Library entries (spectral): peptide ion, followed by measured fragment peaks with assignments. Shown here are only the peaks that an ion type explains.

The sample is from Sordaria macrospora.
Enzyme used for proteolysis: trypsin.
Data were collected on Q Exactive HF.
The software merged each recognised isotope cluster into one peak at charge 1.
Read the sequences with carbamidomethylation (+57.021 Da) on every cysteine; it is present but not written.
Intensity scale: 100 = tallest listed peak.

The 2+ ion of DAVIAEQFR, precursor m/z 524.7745
84.045 3.3 (Imm-E-H2O); 86.097 44.6 (Imm-L/I); 88.040 2.1 (a1); 101.071 3.0 (Imm-Q); 102.056 3.3 (Imm-E);
120.081 10.6 (Imm-F); 143.118 5.6 (int. AV-CO); 157.134 5.1 (int. IA-CO); 158.093 4.5 (y1-NH3); 159.077 28.5 (a2);
171.114 2.8 (int. AV); 175.120 17.3 (y1); 185.129 5.0 (int. IA); 185.165 22.4 (int. VI-CO); 187.072 74.0 (b2);
201.088 2.2 (int. AE); 213.160 7.9 (int. VI); 258.109 3.0 (int. EQ); 258.145 8.4 (a3); 286.140 54.4 (b3);
322.189 5.0 (y2); 329.144 2.7 (int. AEQ); 399.227 3.2 (b4); 433.221 2.6 (y3-NH3); 450.247 14.6 (y3);
561.277 3.0 (y4-H2O); 579.290 25.7 (y4); 633.301 3.3 (y5-NH3); 650.327 100.0 (y5); 746.387 1.9 (y6-NH3);
763.411 90.3 (y6); 862.476 12.7 (y7)
Chance of being right: 99%